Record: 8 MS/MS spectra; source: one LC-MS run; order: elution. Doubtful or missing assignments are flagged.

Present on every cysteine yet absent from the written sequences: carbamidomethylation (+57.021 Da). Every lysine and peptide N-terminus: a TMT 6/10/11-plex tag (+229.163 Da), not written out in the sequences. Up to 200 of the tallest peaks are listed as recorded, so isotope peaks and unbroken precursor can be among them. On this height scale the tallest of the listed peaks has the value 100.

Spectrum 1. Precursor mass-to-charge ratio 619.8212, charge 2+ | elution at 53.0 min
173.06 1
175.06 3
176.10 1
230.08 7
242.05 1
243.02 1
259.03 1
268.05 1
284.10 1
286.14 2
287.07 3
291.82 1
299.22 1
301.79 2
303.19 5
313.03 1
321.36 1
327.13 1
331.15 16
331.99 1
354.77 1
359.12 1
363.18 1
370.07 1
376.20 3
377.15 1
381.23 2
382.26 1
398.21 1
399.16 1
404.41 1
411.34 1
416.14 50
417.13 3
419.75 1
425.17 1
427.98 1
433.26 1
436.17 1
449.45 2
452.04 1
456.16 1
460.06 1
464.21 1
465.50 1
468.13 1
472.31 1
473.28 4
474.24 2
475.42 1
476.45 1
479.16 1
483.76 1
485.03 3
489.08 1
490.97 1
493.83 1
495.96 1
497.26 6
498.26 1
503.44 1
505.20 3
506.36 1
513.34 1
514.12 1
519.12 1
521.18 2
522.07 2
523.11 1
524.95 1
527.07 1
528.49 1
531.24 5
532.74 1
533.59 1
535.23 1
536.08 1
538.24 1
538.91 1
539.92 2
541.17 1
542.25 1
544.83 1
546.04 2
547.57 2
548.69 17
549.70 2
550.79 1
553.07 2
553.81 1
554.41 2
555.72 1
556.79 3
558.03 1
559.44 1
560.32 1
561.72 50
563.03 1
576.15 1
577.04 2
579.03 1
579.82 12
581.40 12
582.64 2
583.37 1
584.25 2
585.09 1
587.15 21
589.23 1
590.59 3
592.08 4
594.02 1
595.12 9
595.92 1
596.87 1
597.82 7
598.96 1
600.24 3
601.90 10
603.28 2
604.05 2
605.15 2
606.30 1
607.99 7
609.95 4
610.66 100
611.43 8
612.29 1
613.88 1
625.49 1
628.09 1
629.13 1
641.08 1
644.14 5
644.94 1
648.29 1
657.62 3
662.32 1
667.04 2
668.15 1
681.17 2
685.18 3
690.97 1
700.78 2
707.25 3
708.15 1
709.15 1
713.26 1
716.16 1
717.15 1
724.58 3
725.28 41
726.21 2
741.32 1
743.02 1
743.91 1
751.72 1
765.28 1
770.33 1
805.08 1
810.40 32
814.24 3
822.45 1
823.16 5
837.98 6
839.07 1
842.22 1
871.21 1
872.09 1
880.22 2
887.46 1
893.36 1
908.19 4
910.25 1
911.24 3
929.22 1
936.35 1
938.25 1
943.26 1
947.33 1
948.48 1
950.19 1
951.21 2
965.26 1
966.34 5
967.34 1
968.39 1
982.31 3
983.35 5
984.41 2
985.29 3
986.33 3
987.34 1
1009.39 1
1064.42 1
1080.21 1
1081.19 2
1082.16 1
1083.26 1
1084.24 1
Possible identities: {"TPS[Phospho]IDLQR": 0.80}
Fragment annotation: 175.06 (y1), 331.15 (b1), 416.14 (y3), 417.13 (y3 isotope), 497.26 (b3-H3PO4), 498.26 (b3-H3PO4 isotope), 531.24 (y4), 595.12 (b3), 595.92 (b3 isotope), 610.66 (precursor-H2O 2+), 644.14 (y5), 644.94 (y5 isotope), 725.28 (b5-H3PO4), 726.21 (b5-H3PO4 isotope), 810.40 (y7-H3PO4), 823.16 (b5), 966.34 (b7-H3PO4), 967.34 (b7-H3PO4 isotope)

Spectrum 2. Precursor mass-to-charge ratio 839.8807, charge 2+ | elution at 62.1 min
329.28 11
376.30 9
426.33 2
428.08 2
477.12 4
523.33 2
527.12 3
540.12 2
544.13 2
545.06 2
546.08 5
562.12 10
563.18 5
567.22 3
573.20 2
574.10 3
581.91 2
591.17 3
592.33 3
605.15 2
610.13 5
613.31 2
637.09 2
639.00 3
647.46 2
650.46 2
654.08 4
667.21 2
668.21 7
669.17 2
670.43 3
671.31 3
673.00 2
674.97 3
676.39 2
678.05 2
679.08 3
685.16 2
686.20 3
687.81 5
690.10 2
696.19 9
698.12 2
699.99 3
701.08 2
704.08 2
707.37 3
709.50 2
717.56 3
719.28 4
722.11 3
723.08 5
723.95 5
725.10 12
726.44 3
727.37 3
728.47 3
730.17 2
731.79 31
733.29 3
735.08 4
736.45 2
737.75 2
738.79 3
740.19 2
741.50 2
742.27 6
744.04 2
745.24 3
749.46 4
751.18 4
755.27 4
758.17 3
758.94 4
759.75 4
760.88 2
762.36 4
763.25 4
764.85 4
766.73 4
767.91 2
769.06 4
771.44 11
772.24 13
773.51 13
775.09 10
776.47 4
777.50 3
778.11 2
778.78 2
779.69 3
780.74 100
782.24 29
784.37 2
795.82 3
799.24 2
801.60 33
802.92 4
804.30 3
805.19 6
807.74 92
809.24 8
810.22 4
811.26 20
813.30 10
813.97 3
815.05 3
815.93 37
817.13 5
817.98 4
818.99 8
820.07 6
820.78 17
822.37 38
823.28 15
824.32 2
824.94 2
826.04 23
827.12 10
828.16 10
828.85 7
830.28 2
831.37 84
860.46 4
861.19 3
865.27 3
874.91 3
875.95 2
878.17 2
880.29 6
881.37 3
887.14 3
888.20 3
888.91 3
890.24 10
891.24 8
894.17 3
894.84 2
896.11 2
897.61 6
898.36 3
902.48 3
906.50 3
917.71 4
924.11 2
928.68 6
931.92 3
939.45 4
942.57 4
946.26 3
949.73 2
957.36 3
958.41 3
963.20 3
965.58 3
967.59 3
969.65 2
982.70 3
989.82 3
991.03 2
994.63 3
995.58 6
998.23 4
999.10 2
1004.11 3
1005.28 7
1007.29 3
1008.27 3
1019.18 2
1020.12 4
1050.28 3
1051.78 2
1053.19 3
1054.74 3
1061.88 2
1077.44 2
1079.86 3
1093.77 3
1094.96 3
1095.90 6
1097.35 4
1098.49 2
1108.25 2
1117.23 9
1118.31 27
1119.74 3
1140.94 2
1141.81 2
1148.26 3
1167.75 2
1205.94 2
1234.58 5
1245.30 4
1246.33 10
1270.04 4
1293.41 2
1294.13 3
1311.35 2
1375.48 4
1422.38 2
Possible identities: unidentified

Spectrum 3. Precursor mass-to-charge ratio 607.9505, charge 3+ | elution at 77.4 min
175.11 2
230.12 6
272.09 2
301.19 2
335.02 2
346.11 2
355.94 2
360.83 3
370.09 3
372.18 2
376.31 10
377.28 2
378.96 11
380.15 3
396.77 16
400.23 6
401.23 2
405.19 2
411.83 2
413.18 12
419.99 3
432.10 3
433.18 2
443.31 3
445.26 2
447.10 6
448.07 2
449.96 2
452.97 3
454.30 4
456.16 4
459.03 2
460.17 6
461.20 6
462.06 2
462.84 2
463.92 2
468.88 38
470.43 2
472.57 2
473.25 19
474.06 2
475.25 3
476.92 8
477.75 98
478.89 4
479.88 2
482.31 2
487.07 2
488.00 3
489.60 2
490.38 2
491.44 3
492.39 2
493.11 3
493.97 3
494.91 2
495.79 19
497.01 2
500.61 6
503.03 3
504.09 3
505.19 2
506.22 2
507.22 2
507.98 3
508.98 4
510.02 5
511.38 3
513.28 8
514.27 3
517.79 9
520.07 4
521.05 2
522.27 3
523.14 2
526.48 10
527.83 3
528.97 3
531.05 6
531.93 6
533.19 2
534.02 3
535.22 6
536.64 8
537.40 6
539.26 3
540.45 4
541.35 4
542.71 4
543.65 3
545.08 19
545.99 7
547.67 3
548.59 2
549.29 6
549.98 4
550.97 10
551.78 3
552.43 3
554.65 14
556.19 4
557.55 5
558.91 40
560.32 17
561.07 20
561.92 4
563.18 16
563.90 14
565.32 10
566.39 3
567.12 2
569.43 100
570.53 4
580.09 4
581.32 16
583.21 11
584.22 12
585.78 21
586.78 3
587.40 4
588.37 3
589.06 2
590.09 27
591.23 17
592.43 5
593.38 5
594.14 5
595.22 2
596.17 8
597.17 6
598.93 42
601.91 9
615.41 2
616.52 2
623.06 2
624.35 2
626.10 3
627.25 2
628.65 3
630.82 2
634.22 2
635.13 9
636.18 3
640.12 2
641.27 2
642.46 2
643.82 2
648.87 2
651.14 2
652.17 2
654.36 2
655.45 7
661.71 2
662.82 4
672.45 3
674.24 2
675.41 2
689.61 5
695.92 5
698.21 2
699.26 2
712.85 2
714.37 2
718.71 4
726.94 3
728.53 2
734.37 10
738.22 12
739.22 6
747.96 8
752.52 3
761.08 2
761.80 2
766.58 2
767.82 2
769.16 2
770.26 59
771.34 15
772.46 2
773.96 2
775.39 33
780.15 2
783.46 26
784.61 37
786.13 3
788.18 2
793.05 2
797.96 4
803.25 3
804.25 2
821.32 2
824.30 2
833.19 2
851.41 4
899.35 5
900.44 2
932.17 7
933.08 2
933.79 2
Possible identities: none found

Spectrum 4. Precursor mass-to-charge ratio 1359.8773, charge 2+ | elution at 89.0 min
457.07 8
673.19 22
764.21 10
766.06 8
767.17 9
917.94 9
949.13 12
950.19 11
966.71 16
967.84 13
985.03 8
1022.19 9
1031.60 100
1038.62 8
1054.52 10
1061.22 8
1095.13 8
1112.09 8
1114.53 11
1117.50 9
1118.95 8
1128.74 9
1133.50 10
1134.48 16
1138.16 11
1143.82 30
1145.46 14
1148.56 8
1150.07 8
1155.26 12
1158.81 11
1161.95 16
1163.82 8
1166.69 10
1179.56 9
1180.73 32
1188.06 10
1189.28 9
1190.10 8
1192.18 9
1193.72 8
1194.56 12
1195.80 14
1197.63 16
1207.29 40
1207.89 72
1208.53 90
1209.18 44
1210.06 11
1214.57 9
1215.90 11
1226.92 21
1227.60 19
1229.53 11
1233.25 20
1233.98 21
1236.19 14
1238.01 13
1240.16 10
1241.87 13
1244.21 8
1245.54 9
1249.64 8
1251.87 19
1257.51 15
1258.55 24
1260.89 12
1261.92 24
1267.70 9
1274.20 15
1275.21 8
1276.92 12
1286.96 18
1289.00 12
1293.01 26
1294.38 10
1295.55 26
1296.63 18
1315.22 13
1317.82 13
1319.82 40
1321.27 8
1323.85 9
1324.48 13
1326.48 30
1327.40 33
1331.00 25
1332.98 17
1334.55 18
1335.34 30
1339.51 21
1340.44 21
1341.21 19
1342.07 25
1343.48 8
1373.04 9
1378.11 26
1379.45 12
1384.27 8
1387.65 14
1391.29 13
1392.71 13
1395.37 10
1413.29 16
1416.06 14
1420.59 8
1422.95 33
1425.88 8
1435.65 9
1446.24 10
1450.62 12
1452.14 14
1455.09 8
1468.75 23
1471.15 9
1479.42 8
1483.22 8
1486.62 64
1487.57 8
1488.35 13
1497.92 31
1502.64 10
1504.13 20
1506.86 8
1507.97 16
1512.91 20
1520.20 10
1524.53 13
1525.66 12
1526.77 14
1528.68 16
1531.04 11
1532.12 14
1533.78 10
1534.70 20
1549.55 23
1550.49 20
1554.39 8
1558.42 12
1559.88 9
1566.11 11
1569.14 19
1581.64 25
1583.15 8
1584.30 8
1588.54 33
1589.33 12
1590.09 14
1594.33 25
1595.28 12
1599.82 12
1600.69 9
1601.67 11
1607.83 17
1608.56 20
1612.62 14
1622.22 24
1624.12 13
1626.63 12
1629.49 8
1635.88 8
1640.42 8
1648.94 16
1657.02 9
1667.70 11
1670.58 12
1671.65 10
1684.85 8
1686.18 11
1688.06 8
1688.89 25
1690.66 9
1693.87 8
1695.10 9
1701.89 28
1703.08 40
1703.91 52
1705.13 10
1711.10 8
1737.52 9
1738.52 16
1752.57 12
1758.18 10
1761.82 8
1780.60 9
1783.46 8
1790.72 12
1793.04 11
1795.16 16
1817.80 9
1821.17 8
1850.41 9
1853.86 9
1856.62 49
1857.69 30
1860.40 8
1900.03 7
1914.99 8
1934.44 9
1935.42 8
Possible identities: no confident match

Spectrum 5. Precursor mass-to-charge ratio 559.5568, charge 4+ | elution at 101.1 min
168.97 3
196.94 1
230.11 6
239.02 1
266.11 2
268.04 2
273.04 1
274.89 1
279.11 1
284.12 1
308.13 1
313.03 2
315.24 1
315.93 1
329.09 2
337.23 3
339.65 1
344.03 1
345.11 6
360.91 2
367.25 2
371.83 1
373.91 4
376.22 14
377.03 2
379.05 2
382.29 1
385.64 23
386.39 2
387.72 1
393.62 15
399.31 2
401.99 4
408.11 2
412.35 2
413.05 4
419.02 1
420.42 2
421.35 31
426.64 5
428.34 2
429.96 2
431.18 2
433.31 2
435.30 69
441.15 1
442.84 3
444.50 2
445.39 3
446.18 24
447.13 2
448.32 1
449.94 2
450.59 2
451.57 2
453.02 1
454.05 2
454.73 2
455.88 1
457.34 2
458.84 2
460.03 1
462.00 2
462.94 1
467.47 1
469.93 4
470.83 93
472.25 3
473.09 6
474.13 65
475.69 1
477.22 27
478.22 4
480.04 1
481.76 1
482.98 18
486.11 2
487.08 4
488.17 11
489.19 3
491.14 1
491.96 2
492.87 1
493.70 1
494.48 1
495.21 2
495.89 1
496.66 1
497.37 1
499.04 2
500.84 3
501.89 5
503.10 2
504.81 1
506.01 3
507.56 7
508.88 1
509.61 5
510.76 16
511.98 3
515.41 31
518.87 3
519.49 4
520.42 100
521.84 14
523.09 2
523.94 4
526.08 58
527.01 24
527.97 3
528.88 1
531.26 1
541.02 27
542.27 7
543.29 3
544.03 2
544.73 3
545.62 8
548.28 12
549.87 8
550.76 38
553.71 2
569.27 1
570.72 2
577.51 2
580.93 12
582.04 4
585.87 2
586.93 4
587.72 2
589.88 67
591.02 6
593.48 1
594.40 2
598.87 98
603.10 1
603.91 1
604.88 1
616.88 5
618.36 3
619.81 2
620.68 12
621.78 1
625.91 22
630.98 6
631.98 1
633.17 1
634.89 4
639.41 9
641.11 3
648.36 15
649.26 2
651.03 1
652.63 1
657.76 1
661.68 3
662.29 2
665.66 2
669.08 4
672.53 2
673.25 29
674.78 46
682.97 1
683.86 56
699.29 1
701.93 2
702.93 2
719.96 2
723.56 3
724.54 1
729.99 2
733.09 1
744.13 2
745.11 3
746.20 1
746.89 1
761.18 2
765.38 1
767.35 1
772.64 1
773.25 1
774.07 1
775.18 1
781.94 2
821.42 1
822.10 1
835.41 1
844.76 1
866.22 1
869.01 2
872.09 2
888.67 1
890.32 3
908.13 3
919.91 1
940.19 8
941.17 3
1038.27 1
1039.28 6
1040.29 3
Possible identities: no peptide assigned

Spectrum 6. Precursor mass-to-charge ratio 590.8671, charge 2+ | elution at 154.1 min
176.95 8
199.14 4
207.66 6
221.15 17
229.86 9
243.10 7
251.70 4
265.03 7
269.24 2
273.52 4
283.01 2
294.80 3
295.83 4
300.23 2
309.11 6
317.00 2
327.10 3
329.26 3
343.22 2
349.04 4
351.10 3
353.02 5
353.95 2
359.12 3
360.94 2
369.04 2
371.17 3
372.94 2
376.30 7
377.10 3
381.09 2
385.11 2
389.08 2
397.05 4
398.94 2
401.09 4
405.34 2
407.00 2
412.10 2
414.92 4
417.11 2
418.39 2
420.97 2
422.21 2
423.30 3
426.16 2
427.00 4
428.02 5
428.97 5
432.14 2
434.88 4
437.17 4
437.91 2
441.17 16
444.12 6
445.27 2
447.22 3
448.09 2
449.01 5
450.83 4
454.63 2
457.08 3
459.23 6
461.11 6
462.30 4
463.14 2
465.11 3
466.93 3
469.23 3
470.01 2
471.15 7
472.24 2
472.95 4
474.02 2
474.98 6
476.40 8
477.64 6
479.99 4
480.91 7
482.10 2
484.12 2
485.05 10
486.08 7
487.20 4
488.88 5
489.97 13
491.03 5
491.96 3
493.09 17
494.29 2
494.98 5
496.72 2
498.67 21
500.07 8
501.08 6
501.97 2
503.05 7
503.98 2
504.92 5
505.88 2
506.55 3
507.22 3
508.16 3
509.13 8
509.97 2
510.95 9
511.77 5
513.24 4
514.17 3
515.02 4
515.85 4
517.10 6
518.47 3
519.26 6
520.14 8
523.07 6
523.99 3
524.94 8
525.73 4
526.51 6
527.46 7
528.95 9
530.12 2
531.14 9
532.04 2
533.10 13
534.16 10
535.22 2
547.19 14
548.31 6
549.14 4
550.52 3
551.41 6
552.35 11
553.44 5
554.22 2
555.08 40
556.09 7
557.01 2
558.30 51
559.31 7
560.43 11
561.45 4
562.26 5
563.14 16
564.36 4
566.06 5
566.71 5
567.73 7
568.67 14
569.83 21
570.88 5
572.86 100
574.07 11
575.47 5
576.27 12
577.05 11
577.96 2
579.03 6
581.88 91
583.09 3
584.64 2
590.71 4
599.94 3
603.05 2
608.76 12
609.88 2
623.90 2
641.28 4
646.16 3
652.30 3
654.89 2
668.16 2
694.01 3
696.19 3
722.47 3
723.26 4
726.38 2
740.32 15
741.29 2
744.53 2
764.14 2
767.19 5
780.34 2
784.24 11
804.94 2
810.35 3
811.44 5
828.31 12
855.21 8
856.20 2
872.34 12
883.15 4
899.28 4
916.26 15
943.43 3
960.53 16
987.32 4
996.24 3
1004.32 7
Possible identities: unknown

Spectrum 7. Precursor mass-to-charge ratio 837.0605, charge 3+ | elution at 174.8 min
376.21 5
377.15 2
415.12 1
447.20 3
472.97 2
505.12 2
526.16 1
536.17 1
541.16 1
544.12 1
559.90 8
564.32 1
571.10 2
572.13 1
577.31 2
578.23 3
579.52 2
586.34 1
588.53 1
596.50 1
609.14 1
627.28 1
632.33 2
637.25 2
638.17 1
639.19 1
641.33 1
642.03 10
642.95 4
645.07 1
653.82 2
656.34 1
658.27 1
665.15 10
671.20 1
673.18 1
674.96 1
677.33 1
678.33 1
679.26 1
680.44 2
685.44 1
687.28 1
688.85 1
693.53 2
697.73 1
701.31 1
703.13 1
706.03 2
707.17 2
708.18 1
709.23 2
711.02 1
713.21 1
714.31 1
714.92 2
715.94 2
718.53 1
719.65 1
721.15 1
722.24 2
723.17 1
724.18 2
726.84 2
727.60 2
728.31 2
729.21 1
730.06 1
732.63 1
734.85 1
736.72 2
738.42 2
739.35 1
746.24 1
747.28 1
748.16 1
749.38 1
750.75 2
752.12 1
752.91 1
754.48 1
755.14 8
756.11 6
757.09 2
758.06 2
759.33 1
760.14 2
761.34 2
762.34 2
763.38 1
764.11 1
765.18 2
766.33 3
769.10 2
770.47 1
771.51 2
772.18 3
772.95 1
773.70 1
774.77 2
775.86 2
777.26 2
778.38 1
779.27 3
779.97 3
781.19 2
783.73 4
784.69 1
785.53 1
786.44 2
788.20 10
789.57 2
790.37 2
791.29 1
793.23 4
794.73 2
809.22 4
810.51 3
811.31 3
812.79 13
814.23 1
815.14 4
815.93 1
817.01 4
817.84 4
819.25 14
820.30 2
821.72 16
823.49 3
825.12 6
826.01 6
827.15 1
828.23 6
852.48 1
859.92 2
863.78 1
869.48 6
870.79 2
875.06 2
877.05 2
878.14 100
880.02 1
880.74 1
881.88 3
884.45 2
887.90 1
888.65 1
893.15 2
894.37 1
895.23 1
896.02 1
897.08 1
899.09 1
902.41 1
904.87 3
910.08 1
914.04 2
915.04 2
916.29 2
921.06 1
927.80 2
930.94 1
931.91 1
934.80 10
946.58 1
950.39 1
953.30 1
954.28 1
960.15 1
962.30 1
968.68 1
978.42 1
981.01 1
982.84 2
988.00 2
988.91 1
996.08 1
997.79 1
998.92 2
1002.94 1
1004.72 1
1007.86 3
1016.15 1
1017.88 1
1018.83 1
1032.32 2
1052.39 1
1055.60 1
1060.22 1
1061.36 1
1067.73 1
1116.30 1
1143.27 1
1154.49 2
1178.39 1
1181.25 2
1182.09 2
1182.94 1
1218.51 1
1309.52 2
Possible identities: unassigned

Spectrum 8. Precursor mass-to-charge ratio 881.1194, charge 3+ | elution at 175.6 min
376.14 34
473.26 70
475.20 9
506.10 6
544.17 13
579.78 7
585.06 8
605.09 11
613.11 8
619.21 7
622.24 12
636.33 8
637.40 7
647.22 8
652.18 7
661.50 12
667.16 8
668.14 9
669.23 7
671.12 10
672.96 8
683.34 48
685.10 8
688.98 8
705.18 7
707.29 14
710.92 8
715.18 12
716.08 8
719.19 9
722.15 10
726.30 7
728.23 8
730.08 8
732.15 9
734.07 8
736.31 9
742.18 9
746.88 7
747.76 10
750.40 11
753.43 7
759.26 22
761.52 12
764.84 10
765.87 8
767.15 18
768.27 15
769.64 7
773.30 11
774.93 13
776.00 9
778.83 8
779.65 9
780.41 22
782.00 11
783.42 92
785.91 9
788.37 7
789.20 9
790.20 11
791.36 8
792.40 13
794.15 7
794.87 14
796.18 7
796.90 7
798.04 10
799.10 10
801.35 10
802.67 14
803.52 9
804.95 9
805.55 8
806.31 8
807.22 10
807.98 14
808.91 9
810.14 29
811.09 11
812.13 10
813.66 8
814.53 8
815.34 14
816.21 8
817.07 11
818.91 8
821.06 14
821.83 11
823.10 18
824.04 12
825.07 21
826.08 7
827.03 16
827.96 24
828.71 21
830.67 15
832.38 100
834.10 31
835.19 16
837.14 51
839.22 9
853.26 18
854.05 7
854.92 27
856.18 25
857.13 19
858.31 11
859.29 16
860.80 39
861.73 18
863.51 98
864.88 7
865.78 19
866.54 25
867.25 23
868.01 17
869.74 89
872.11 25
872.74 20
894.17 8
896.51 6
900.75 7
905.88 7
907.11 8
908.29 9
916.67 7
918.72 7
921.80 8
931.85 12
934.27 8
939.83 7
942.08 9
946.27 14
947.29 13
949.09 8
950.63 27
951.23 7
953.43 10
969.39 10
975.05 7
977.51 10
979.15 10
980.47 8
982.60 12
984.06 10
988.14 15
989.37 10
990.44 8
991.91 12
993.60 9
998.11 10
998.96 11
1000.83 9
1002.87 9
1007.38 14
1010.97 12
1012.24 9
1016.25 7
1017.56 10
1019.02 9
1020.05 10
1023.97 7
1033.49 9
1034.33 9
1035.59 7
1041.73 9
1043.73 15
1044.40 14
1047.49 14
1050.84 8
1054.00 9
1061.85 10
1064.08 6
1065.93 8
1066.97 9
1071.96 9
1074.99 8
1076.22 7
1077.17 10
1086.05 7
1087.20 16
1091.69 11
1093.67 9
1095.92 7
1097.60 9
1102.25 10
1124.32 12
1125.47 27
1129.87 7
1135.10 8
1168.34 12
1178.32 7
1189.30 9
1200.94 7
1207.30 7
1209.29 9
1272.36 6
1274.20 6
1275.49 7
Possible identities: unidentified

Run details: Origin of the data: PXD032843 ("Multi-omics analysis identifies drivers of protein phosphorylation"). Source organism: Mus musculus. Sample conditions: strain: Collaborative Cross strains (mixed in multiplex); material: liver; treatment: fasted 6 hours; extract: Fe-NTA phosphopeptide enrichment; multiplexed samples: male and female mice of 58 Collaborative Cross strains plus pooled reference. Digested with trypsin. Dissociation method: CID. Low-resolution MS/MS; allow 0.5 m/z on fragment masses.